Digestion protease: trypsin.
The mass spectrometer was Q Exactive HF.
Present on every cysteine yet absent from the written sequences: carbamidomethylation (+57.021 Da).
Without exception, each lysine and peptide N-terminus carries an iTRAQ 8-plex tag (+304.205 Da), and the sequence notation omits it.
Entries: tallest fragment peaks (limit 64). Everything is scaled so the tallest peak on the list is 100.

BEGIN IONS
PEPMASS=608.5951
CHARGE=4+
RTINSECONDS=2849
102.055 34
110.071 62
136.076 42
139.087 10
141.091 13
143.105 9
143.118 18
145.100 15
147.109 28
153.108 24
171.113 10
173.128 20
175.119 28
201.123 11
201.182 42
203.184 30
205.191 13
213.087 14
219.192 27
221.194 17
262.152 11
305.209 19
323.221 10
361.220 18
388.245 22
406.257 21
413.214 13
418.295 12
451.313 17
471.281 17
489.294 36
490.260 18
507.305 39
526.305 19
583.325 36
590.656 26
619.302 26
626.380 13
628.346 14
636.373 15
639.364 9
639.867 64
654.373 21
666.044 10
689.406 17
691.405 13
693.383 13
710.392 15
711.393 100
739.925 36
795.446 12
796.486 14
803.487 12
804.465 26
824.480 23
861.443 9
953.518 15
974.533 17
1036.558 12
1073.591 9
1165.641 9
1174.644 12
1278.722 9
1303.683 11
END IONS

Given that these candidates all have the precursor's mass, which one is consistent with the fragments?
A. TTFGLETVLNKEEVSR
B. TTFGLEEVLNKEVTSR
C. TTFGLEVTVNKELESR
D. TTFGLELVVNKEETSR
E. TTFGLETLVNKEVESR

It's A: TTFGLETVLNKEEVSR. b and y ions matched: 18 for A, 9 for B, 11 for C, 9 for D and 15 for E.

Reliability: secure, 99%
Fragment annotation:
m/z 175.119: y1
m/z 262.152: y2
m/z 361.220: y3
m/z 490.260: y4
m/z 619.302: y5
m/z 526.305: y6^2
m/z 1165.641: y7
m/z 583.325: y7^2
m/z 1278.722: y8
m/z 639.867: y8^2
m/z 689.406: y9^2
m/z 739.925: y10^2
m/z 406.257: b1
m/z 507.305: b2
m/z 654.373: b3
m/z 711.393: b4
m/z 824.480: b5
m/z 953.518: b6
m/z 795.446: y11-H2O^2
m/z 489.294: b2-H2O
m/z 693.383: b4-H2O
m/z 1036.558: b7-H2O
m/z 626.380: a3
m/z 796.486: a5
m/z 143.118: int GL-CO
m/z 171.113: int GL
m/z 173.128: int TV-CO
m/z 201.123: int TV
m/z 102.055: imm. E
m/z 305.209: intact tag